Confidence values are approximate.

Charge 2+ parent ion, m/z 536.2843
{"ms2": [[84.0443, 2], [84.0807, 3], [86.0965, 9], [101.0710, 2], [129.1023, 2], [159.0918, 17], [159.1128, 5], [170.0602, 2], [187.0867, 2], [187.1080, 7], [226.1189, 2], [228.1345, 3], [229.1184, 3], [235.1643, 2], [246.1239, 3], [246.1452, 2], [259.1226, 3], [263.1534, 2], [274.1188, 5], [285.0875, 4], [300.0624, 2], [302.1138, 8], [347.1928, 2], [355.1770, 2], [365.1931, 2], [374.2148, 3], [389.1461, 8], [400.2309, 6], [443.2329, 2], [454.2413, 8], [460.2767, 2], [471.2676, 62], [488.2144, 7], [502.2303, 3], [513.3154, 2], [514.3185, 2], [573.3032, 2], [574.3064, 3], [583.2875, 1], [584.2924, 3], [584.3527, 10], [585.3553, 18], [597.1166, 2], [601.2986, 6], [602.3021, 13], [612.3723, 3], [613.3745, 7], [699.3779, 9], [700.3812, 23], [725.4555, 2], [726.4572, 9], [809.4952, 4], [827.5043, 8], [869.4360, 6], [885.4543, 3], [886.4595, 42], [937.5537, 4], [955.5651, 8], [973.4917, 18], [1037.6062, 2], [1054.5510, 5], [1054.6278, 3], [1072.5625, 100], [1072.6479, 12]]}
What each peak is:
471.2676 → y5
159.0918 → imm W
584.3527 → y6
699.3779 → y7
86.0965 → imm L/I
389.1461 → SWD internal
454.2413 → y5-17
488.2144 → b4
187.1080 → b2
601.2986 → b5
159.1128 → a2
885.4543 → y8
374.2148 → y4
502.2303 → SWDI internal
355.1770 → b3-18
226.1189 → PGA internal
573.3032 → a5
443.2329 → y8^2
583.2875 → b5-18
Match: VSWDIPGARA
Reliability: 99%
Other candidates: n/a
Formula: C48H74N14O14
Error: +2.9 ppm
Order not shown by the fragments: V1-S2, G7-A10
Probably co-isolated: KIQEILTQV/2 at m/z 536.33, with y2 246.1452, y3 347.1928, y4 460.2767, b5 612.3723, b6 725.4555

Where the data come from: The specimen is from Homo sapiens. Experimental condition: run type: fraction series; strain: SK-N-MC expressing HLA-A*02:01; material: cells; health: Ewing sarcoma; treatment: untreated; extract: HLA class I peptides (bb7.2 immunoprecipitation); fraction: 1. The peptides went into the measurement without being digested by a protease. MS used: Orbitrap Fusion.